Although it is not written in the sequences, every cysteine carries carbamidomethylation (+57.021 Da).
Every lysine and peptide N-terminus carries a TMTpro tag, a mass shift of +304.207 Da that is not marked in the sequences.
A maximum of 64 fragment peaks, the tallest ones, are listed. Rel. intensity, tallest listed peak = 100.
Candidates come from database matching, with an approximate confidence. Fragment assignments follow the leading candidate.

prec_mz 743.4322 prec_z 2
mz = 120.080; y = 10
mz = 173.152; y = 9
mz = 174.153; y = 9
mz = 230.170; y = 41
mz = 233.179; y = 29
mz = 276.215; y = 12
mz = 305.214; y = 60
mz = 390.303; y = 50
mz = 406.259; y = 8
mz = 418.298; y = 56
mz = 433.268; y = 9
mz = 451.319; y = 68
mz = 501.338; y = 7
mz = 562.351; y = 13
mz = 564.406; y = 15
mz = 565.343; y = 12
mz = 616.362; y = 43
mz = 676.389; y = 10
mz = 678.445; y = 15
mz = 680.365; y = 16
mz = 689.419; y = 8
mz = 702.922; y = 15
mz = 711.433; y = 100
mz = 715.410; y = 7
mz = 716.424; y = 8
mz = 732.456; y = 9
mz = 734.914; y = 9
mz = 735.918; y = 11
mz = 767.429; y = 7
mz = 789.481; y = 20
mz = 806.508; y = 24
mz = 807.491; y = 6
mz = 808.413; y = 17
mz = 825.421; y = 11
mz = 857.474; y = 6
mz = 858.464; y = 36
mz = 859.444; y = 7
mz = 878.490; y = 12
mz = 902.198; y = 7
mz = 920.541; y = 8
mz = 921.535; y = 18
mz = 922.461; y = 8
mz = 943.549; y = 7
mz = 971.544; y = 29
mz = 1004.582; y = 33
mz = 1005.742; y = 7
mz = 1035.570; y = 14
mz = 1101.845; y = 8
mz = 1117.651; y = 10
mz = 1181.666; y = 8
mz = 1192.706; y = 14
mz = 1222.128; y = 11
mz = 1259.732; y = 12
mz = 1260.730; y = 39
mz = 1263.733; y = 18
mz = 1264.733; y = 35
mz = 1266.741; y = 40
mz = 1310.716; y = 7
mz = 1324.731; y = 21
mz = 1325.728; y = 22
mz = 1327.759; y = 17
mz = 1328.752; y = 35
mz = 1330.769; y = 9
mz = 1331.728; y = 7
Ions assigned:
305.214: intact tag
390.303: a1
418.298: b1
451.319: y1
501.338: b2-CH4SO
564.406: y2
565.343: b2
616.362: b3-CH4SO
678.445: y3
680.365: b3
711.433: parent-CH4SO(2+)
734.914: parent-NH3(2+)
789.481: y4-NH3
806.508: y4
808.413: b4
858.464: b5-CH4SO
921.535: y5
922.461: b5
971.544: b6-CH4SO
Peptide: LM(ox)DQNLK - almost certain
Modified residues: oxidation on M2; Theoretical neutral mass: 1484.8518 Da; Mass error: -1.3 ppm; Share of listed intensity explained: 48%; Cleavages seen: 6 of 6; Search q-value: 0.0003; Order not fixed by the main ion series: none

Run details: Biological source: Homo sapiens. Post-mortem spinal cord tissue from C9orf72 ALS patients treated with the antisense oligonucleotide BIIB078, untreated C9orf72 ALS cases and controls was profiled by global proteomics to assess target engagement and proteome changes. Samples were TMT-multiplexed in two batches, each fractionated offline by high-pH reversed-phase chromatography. Protein digestion was performed with trypsin. Mass spectrometer Orbitrap Astral, fragmentation HCD.